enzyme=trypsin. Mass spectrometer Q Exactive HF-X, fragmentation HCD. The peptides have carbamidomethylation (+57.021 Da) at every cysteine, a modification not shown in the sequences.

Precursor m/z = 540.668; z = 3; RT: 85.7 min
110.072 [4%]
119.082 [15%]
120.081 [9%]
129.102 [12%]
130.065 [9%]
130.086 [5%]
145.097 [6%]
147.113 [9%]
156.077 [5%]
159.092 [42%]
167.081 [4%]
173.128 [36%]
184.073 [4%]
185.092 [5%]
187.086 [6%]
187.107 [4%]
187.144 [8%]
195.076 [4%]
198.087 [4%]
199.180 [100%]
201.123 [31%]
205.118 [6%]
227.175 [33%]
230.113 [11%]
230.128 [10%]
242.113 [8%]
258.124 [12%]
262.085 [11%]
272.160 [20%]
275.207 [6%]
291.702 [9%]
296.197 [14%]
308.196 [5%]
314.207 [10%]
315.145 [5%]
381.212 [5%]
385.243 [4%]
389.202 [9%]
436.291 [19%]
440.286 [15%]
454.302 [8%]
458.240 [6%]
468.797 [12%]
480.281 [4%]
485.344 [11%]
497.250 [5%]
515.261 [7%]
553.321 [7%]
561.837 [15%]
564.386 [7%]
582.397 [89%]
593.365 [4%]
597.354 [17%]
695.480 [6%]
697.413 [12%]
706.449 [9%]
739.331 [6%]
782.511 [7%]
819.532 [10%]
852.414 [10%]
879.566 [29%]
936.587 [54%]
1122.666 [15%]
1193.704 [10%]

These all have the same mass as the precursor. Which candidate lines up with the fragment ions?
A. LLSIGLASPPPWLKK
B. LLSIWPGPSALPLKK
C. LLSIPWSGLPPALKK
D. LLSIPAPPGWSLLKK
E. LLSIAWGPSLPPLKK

E
b and y ion matches: 7 for A, 8 for B, 7 for C, 7 for D and 18 for E.

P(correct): 0.99
What each peak is:
- a2, 199.180
- y5, 582.397
- y9, 936.587
- imm W, 159.092
- LS-CO internal, 173.128
- b2, 227.175
- LS internal, 201.123
- y8, 879.566
- SIA internal, 272.160
- PPLK internal, 436.291
- y11(2+), 597.354
- y8(2+), 440.286
- y10(2+), 561.837
- y10, 1122.666
- b3-H2O, 296.197
- AW internal, 258.124
- y9(2+), 468.797
- y13(2+), 697.413
- y1-H2O, 129.102
- y4, 485.344
- y11, 1193.704
- AW-CO internal, 230.128
- b3, 314.207
- y5(2+), 291.702
- y1, 147.113
- GPS internal, 242.113
- y10-NH3(2+), 553.321
- y7, 782.511
- y2, 275.207
- y6, 695.480
- SIAW internal, 458.240
- PS internal, 185.092
- AWG internal, 315.145
- LPP internal, 308.196
- y1-NH3, 130.086
- PS-H2O internal, 167.081
- LSIA internal, 385.243